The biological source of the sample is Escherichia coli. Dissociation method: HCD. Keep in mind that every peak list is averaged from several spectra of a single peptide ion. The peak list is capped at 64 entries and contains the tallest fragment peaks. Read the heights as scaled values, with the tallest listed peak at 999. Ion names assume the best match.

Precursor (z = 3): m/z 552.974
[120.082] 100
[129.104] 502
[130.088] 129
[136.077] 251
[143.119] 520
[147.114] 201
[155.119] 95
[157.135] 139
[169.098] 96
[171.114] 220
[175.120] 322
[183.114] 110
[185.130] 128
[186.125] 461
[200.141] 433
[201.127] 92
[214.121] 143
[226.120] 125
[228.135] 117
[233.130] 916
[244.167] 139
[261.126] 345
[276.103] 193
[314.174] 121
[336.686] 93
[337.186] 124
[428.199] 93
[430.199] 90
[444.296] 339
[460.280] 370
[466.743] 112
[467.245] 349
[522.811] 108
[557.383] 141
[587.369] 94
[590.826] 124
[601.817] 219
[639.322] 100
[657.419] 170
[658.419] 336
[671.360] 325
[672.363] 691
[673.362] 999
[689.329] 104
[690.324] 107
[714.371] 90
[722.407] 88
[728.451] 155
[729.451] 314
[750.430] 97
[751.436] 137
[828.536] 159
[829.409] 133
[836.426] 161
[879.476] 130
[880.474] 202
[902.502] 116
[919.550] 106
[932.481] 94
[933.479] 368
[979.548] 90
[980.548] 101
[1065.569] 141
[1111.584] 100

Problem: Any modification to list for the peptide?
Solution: No, nothing to report.

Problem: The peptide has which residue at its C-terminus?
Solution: Arginine [R].

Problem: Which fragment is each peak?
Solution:
mz,ion
175.120,y(1)
444.296,y(4)
557.383,y(5)
902.502,y(8)
1065.569,y(9)
601.817,y(10)++
722.407,y(12)++
214.121,b(2)
186.125,a(2)
136.077,immonium Y

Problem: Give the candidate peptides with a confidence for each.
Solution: NVLKHYDETLAVVR
Confidence: 99%
Alternatives: none in contention